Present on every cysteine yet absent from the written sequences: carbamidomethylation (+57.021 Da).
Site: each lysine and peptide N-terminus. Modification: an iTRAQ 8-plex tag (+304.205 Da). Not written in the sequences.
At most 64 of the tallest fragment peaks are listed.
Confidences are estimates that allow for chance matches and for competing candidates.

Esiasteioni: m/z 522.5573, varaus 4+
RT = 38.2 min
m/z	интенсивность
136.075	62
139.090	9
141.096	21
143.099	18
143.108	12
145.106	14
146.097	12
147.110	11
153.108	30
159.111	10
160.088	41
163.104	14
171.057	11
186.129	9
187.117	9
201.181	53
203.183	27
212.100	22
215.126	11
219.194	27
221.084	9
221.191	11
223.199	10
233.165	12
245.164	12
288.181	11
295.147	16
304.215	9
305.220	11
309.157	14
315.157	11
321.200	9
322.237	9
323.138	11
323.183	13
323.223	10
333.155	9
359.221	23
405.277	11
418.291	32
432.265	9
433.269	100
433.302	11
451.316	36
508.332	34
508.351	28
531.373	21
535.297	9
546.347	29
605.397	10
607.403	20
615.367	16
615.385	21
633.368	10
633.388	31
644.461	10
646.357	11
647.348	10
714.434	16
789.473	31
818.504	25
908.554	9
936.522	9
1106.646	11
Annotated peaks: {"immonium Y": 136.075, "a1": 405.277, "b1": 433.269, "y1": 451.316, "y2": 508.332, "b2": 546.347, "a3": 605.397, "y3": 607.403, "b3-18": 615.385, "b3": 633.388, "b4-18": 714.434, "b5": 789.473, "y5": 818.504, "b6": 936.522, "b8": 1106.646}
Assignment: QISVGFIGYPNVGK (almost certain, 99%)
Mods: only the fixed ones; Chemical formula: C83[13C]14H155N23[15N]2O25; Explained intensity: 37%; Protein match: Nucleolar GTP-binding protein 2 (Gnl2, Q99LH1); Taxon: Mus musculus

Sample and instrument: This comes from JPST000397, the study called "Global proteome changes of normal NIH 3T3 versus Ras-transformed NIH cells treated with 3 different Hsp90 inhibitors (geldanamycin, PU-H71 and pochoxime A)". The sample originates from Mus musculus. Proteins were digested with trypsin. Acquisition instrument: TripleTOF 5600.